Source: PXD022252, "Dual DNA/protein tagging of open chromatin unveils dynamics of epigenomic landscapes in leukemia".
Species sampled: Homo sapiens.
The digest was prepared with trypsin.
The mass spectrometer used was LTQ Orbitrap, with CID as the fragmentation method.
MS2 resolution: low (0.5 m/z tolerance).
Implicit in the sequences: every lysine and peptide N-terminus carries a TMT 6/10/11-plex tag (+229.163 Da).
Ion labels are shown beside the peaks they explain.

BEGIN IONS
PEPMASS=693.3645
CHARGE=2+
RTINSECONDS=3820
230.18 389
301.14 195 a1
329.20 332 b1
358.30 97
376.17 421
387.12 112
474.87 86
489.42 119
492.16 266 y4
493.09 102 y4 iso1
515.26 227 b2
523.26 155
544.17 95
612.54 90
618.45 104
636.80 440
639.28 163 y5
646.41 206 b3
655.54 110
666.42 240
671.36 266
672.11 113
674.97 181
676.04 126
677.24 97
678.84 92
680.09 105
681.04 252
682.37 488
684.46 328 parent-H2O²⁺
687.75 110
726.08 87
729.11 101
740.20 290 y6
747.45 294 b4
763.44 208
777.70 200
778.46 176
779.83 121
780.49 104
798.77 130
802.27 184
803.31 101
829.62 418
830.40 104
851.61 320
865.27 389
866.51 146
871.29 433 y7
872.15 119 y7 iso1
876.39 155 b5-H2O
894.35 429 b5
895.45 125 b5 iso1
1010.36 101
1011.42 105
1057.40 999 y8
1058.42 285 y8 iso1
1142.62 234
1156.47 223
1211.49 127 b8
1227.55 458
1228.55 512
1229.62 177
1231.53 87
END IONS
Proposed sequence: VWMTFPYGR 0.99
Chemical formula: C64[13C]4H97N14[15N]O14S
Theoretical neutral mass: 1384.7165 Da
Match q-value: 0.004
Source protein: Vacuolar protein sorting-associated protein 8 homolog (VPS8, Q8N3P4)
Protein positions: 337-345